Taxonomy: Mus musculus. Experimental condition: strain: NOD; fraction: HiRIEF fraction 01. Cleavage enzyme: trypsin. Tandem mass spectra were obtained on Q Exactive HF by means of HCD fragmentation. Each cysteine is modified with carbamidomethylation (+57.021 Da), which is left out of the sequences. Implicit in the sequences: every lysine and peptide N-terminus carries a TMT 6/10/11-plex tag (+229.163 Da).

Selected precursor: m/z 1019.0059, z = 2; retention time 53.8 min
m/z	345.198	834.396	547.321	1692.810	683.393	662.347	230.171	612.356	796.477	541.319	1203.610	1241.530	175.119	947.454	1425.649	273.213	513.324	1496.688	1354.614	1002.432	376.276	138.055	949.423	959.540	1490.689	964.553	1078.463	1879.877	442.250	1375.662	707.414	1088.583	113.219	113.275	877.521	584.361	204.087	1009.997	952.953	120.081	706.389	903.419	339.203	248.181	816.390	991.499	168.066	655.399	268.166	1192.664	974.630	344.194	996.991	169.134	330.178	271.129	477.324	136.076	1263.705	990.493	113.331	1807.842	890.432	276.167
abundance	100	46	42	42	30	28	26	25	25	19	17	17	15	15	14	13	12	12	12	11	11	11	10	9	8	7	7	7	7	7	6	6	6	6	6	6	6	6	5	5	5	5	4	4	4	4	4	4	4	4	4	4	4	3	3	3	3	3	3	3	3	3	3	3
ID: DPVAALYEDGDDTVATR
Assignment confidence: confident, 99%
Modified residues: only the fixed ones; Elemental formula: C84[13C]4H138N21[15N]O33; Intensity explained: 77%; Bond coverage: 13 of 16; Protein: Phosphatidylcholine-sterol acyltransferase (Lcat, P16301); Order taken from the database: G10-D11, T13-A15
Assigned peaks:
ion	m/z
b1	345.198
y8	834.396
y5	547.321
y16	1692.810
b5	683.393
y6	662.347
whole tag	230.171
b4	612.356
b6	796.477
b3	541.319
b9	1203.610
y11	1241.530
y1	175.119
y13	1425.649
a3	513.324
y14	1496.688
y12	1354.614
y9	949.423
b7	959.540
b12	1490.689
y10	1078.463
b2	442.250
b11	1375.662
b8	1088.583
a4	584.361
precursor-H2O++	1009.997
int. PVAA	339.203
y8-H2O	816.390
a5	655.399
int. PVA	268.166
y3-NH3	330.178
immonium Y	136.076
y2	276.167